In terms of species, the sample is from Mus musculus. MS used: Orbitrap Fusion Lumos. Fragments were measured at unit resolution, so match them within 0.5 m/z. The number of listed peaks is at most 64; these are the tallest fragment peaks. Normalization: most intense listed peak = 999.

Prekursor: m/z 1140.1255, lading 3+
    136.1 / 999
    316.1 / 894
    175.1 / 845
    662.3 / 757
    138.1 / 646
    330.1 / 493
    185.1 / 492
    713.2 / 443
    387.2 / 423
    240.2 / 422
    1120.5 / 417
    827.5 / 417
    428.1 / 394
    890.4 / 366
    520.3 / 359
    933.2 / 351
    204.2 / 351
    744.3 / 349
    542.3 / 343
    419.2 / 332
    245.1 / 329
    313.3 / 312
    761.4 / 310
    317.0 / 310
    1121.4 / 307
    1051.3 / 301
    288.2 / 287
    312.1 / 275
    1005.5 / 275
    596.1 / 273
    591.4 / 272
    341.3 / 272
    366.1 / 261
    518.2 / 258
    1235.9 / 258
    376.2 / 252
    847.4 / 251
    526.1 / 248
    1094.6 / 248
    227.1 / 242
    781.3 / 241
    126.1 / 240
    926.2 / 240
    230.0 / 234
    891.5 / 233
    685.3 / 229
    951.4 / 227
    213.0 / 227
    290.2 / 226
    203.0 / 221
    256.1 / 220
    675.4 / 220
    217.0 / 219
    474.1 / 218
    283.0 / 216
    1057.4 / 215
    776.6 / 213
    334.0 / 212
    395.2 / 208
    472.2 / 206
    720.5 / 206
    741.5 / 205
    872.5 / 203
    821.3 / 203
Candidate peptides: unidentified